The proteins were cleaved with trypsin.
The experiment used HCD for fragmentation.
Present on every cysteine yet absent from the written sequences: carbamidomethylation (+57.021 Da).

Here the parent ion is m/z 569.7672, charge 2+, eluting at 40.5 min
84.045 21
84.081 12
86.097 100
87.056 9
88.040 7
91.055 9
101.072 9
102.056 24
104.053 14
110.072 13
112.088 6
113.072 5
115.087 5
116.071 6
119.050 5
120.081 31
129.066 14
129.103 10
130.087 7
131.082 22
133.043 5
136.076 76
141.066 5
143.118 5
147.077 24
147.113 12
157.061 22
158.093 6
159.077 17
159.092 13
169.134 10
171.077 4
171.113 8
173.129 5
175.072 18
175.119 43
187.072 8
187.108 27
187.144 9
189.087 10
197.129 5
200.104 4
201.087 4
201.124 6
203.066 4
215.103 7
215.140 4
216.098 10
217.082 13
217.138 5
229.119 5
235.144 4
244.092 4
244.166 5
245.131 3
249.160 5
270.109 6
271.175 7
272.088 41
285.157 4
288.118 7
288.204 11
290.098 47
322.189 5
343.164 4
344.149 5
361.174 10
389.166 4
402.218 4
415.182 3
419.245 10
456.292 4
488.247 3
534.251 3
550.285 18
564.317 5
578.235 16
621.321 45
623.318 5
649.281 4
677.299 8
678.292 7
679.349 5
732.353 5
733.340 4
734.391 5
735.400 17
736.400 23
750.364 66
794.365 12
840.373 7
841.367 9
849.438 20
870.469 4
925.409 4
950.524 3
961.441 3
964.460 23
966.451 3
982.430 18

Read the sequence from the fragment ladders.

Precursor (2+) at m/z 569.7672: neutral mass 1137.520 Da.

We read the y series from the C-terminus, starting from water plus a proton (19.018):
y1 175.119: +156.101 = R
y2 288.204: +113.085 = L/I
y3 419.245: +131.041 = M
y4 550.285: +131.040 = M
y5 621.321: +71.036 = A
y6 750.364: +129.043 = E
y7 849.438: +99.074 = V
y8 964.460: +115.022 = D
What is left from the last y ion to MH+: 174.07 = possibly S + S

b ions: N-terminus first, starting mass one proton (1.007):
b2 175.072: +174.065 = possibly S + S
b3 290.098: +115.026 = D
b4 389.166: +99.068 = V

These steps get as far as <gap 174.065>DVEAMMLR, leaving the gaps open. L is written for L/I.

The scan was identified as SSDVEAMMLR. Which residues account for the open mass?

- SS: calculated 174.064, observed 174.065
Peptide mass: 1137.516 Da (calculated).

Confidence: firm
Peak labels:
  175.12 y1
  288.20 y2
  419.25 y3
  550.29 y4
  621.32 y5
  750.36 y6
  849.44 y7
  964.46 y8
  175.07 b2
  290.10 b3
  389.17 b4
  158.09 y1-NH3
  271.18 y2-NH3
  402.22 y3-NH3
  732.35 y6-H2O
  733.34 y6-NH3
  157.06 b2-H2O
  272.09 b3-H2O
  147.08 a2
  361.17 a4
  187.11 internal DV-CO
  201.09 internal EA
  201.12 internal VE-CO
  203.07 internal SD
  215.10 internal DV
  217.14 internal ML-CO
  229.12 internal VE
  245.13 internal ML
  415.18 internal DVEA
  84.05 imm(E-H2O)
  86.10 imm(L/I)
  88.04 imm(D)
  102.06 imm(E)
  104.05 imm(M)
  112.09 imm(R-NH3)
Likely co-fragmented peptide: SAGMDDELFR/2 at m/z 570.75, with b2 159.08, b3 216.10, y2 322.19, y4 564.32, y6 794.37, y7 925.41, y8 982.43